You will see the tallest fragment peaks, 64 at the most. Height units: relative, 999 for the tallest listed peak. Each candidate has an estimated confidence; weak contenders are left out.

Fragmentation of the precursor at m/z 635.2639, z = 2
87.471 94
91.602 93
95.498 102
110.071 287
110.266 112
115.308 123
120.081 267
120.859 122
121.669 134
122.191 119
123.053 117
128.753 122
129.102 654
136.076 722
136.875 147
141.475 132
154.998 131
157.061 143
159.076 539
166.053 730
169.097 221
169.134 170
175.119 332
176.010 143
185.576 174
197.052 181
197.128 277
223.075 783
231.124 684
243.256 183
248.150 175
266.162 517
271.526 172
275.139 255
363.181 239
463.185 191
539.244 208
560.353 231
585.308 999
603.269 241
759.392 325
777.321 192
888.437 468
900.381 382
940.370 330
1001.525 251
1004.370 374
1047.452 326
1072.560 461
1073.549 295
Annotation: 166.053 [y1 +M(ox)]; 223.075 [y2 +G]; 1004.370 [y9]; 266.162 [b2 +KH]; 900.381 [b8]; 1047.452 [b9 +F]; 159.076 [y2-CH4SO]; 940.370 [y9-CH4SO]; 248.150 [b2-H2O]; 603.269 [precursor-CH4SO(2+)]; 463.185 [internal PYSD]; 110.071 [immonium H]; 120.081 [immonium F]; 136.076 [immonium Y]
Plausible peptides:
- KHPYSDGDFGM(ox), 75%
- something unlisted, 25%
Precursor neutral mass: 1268.513 Da

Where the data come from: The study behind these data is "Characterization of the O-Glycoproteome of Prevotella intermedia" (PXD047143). The sample was taken from Prevotella intermedia ATCC 25611 = DSM 20706. Digestion protease: trypsin. The mass spectrometer was Orbitrap Fusion Lumos.